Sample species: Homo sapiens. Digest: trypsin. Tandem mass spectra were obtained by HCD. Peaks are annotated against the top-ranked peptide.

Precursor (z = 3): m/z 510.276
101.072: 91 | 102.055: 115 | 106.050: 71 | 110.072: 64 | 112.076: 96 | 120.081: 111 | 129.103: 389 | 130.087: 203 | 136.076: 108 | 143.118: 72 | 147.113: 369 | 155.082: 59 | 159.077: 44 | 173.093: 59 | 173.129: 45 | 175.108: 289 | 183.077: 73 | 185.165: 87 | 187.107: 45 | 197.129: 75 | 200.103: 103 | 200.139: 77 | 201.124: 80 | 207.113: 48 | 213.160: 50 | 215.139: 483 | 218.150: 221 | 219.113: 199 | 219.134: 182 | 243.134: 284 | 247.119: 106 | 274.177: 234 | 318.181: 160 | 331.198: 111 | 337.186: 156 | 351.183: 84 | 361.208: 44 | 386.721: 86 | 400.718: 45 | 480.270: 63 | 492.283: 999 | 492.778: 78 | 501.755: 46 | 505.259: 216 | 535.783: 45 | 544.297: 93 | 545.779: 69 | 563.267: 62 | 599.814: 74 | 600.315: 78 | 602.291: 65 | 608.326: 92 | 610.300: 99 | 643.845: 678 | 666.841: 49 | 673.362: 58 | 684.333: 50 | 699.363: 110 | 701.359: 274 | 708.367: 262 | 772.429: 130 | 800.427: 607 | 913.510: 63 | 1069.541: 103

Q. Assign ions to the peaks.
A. [(147.113, "y1 +K"), (218.150, "y2 +A"), (480.270, "y9 2+"), (544.297, "y10 2+ +Q"), (608.326, "y11 2+ +Q"), (643.845, "y12 2+ +A"), (708.367, "y13 2+ +E"), (243.134, "b2 +LE"), (129.103, "y1-H2O"), (130.087, "y1-NH3"), (200.139, "y2-H2O"), (201.124, "y2-NH3"), (535.783, "y10-NH3 2+"), (599.814, "y11-NH3 2+"), (699.363, "y13-H2O 2+"), (215.139, "a2"), (101.072, "imm Q"), (102.055, "imm E"), (600.315, "y11-NH3 2+ 13C")]

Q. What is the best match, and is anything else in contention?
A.
1. LEAQQGLRASQEAK [confident, 99%]

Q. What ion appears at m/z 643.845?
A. That's y12 2+ at m/z 643.845, in other words the last 12 residues (AQQGLRASQEAK), charge 2+.